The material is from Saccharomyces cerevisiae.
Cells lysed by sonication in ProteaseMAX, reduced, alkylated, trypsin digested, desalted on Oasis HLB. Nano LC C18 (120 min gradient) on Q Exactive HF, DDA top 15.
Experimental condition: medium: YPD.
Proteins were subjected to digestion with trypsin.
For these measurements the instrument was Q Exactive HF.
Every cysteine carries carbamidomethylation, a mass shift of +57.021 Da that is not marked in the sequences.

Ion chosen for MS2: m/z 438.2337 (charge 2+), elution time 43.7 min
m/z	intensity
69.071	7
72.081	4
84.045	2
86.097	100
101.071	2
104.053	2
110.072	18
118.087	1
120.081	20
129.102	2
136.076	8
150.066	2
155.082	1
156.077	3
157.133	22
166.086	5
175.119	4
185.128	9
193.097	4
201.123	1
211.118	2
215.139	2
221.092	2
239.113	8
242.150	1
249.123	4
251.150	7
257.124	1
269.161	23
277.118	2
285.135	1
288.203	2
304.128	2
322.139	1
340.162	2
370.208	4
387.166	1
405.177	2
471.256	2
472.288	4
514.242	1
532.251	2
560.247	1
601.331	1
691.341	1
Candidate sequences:
  IAGYTTHL, 98%
Modified residues: none; Share of listed intensity explained: 74%; Bonds covered: 5 of 7; Order not shown by the fragments: I1-A2, H7-L8
Fragment ions:
- imm(L/I), 86.097
- imm(H), 110.072
- imm(Y), 136.076
- a2, 157.133
- b2, 185.128
- internal-GY-CO, 193.097
- internal-TH-CO, 211.118
- internal-GY, 221.092
- internal-TH, 239.113
- b3, 242.150
- y2-H2O, 251.150
- y2, 269.161
- internal-GYT-H2O, 304.128
- internal-GYT, 322.139
- internal-TTH, 340.162
- y3, 370.208
- y4, 471.256
- y6, 691.341